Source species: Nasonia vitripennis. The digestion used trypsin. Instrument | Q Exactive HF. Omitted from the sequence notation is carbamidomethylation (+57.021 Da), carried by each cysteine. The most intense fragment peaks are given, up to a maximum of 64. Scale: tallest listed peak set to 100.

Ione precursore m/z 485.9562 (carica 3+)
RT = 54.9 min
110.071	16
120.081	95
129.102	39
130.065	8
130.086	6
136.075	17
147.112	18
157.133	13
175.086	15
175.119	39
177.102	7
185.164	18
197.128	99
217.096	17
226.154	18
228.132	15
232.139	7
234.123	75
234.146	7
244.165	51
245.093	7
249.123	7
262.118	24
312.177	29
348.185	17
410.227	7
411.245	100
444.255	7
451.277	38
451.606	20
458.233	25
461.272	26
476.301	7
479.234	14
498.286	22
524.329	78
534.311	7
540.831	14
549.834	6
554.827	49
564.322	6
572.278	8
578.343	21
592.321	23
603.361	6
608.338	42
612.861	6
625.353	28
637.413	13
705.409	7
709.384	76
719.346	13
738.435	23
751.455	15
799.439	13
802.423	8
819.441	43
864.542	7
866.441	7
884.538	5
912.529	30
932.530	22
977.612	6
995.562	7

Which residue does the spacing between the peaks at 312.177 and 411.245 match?
Here the gap is 99.068, a match for valine (V) with its residue mass of 99.068.

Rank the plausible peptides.
LNNHILNILVHR
Match probability: 99%
Could also be: -

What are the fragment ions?
175.119 -> y1 | 312.177 -> y2 | 411.245 -> y3 | 524.329 -> y4 | 637.413 -> y5 | 751.455 -> y6 | 864.542 -> y7 | 228.132 -> b2 | 479.234 -> b4 | 592.321 -> b5 | 705.409 -> b6 | 819.441 -> b7 | 410.227 -> b7²⁺ | 932.530 -> b8 | 802.423 -> b7-NH3 | 564.322 -> a5 | 110.071 -> imm. H
Probable second peptide in the scan: NFTFLNSK (2+, m/z 485.75): 147.112 -> y1 | 234.146 -> y2 | 262.118 -> b2 | 348.185 -> y3 | 461.272 -> y4 | 608.338 -> y5 | 709.384 -> y6